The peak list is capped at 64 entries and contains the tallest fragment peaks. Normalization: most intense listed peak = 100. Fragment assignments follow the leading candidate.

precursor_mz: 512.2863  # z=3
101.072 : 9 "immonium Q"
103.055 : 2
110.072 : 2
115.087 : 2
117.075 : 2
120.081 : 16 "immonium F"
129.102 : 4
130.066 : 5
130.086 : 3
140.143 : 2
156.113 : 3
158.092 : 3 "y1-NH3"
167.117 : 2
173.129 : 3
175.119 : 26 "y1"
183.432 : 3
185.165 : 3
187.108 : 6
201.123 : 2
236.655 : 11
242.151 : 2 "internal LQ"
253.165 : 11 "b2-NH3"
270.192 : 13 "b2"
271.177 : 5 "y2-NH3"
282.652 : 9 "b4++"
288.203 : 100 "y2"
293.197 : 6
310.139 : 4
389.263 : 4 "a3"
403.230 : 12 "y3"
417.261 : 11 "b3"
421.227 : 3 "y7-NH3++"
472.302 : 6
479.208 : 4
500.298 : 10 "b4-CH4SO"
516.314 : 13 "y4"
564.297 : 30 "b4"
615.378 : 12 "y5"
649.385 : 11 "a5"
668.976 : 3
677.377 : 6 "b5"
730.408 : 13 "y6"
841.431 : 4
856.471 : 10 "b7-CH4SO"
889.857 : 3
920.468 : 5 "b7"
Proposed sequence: IRFM[Oxidation]LQDVLDLR 0.70; else IRFM[Oxidation]LQDVIDLR 0.25
Leucine and isoleucine cannot be told apart here.
Neutral mass: 1533.837 Da

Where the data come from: The sample comes from Homo sapiens. Sample conditions: material: primary fibroblasts; treatment: interleukin 1-beta; extract: cytoplasmic fraction; method: Q Exactive, data-dependent, label-free. Digested with trypsin. Frag. method: HCD.